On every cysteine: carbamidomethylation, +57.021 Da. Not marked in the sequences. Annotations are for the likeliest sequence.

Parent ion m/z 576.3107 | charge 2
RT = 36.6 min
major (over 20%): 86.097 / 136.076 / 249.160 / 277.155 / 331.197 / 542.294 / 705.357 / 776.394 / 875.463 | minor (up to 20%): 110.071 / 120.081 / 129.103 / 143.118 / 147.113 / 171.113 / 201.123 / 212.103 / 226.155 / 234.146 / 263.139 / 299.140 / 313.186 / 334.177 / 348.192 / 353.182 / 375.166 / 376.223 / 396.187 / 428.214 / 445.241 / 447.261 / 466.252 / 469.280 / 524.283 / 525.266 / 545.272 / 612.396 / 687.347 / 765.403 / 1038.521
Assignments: y1 (147.113) | y2 (234.146) | y3 (331.197) | y4 (445.241) | y5 (542.294) | y6 (705.357) | y6^2 (353.182) | y7 (776.394) | y8 (875.463) | y9 (1038.521) | b2 (277.155) | b3 (376.223) | b4 (447.261) | y1-H2O (129.103) | y3-H2O (313.186) | y4-NH3 (428.214) | y5-H2O (524.283) | y5-NH3 (525.266) | y5-NH3^2 (263.139) | y6-H2O (687.347) | a2 (249.160) | int(VA-CO) (143.118) | int(VA) (171.113) | int(PN) (212.103) | int(YVA) (334.177) | int(YPN) (375.166) | int(PNPS) (396.187) | immonium L/I (86.097) | immonium Y (136.076)
Potential peptides:
1) LYVAYPNPSK, 99%
Mods: none
Calculated mass: 1150.6023 Da
Explained intensity: 95%
Bond coverage: 9 of 9
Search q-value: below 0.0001
Taxon: Sordaria macrospora
Order taken from the database: none

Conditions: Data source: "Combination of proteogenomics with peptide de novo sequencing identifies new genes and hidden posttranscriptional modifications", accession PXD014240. organism=Sordaria macrospora. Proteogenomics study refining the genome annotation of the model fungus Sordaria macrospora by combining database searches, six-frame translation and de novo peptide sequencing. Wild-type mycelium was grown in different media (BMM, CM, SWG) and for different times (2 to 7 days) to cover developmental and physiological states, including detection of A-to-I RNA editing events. Mycelium ground in liquid nitrogen, buffer extraction, ethanol precipitation, trypsin or GluC digestion; fractionated peptides on Ultimate 3000 nanoLC with Q Exactive HF, or unfractionated on Orbitrap Fusion Lumos for label-free quantification and PRM; PEAKS searches. Experimental condition: strain: R19027 (wild type); genotype: wild type; genome: PRJNA391581; material: mycelium; time: 7 days; medium: BMM liquid medium; method: trypsin digestion, pH 8. The digesting enzyme was trypsin.